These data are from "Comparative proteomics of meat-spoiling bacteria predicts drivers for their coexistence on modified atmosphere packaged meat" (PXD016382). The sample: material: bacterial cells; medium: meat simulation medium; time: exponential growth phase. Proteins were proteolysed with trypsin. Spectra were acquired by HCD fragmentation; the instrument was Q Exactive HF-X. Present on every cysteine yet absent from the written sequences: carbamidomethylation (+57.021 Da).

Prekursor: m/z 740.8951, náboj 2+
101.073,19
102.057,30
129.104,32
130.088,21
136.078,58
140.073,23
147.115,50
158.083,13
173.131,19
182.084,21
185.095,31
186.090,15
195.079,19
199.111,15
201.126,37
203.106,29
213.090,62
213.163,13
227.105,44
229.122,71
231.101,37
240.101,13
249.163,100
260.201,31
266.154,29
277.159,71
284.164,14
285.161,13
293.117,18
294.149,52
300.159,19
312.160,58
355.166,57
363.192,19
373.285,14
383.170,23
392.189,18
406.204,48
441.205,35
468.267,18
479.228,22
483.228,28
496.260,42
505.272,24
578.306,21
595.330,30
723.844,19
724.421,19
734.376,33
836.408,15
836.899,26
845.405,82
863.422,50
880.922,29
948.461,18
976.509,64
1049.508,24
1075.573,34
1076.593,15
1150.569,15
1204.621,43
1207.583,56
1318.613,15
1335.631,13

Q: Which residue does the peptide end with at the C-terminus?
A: Lysine, written K.

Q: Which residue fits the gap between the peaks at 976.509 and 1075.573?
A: The peaks are 99.064 apart, matching valine (V) with residue mass 99.068.

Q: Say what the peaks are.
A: 147.115 [y1], 363.192 [y3], 734.376 [y7], 863.422 [y8], 976.509 [y9], 1075.573 [y10], 1204.621 [y11], 277.159 [b2], 406.204 [b3], 505.272 [b4], 129.104 [y1-H2O], 130.088 [y1-NH3], 845.405 [y8-H2O], 249.163 [a2], 392.189 [YEV internal], 102.057 [Imm-E], 136.078 [Imm-Y]

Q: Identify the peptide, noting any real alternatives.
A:
- LYEVLENSGLSEK - 0.90